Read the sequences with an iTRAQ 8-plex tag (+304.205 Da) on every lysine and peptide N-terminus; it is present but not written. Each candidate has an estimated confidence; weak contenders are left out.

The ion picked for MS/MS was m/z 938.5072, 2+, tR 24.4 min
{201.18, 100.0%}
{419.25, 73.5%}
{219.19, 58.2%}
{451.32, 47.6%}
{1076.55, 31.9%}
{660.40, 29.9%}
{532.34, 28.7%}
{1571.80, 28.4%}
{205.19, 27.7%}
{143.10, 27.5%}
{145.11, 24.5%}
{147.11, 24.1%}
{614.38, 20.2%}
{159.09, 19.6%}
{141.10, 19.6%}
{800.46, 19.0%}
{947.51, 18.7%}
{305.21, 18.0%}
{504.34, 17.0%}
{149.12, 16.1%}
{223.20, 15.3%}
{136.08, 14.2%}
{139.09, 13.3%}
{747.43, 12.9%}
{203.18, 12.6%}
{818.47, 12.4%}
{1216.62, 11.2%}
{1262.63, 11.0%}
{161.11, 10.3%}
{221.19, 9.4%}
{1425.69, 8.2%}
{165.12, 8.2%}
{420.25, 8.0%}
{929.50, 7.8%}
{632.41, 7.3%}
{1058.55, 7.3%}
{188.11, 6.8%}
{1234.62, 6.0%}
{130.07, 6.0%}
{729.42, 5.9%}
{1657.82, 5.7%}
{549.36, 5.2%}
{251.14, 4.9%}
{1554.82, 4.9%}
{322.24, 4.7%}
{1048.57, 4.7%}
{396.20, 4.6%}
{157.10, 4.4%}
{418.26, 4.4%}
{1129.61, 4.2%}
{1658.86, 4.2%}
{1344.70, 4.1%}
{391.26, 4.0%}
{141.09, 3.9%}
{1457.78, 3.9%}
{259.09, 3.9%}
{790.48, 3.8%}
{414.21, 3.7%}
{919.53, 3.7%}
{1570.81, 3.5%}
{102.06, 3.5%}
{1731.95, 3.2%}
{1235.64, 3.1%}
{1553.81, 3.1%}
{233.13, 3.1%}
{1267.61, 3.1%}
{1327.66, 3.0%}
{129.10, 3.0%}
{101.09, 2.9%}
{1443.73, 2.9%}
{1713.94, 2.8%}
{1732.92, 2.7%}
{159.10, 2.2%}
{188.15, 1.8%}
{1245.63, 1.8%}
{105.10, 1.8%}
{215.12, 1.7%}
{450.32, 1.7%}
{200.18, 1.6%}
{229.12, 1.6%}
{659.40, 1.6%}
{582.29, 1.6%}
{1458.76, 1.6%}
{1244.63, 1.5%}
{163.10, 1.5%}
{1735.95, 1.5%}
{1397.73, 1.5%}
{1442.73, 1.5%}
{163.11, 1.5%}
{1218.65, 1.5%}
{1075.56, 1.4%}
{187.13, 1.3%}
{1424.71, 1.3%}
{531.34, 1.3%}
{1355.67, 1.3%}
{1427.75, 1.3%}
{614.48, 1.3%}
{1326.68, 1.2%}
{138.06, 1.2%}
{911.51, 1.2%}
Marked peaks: 451.32 [y1 +K], 614.38 [y2 +Y], 800.46 [y3 +W], 929.50 [y4 +E], 1058.55 [y5 +E], 1216.62 [y7 +SA], 419.25 [b1 +N], 532.34 [b2 +L], 660.40 [b3 +Q], 747.43 [b4 +S], 818.47 [b5 +A], 947.51 [b6 +E], 1076.55 [b7 +E], 1262.63 [b8 +W], 1425.69 [b9 +Y], 1326.68 [y8-H2O], 1327.66 [y8-NH3], 729.42 [b4-H2O], 1244.63 [b8-H2O], 391.26 [a1], 504.34 [a2], 632.41 [a3], 259.09 [int(EE)], 102.06 [immonium E], 136.08 [immonium Y], 159.09 [immonium W], 305.21 [whole tag], 1245.63 [b8-H2O iso1]
Candidates:
* NLQSAEEWYK (0.99)
Formula: C71[13C]14H130N20[15N]2O25 | Intensity explained: 44% | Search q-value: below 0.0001 | Precursor neutral mass: 1875.000 Da | Stretches of unproven order: none

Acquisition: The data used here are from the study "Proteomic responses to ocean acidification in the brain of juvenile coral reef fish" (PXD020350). The sample was sourced from Acanthochromis polyacanthus. Sample details: material: whole brain; time: juvenile, 5 weeks old; extract: protein, tryptic peptides, SCX fractionated; mixed channels: control and elevated CO2 (short-term, long-term, inter-generational) for sensitive and tolerant parental phenotypes. The peptides result from digestion with trypsin. MS used: Q Exactive HF.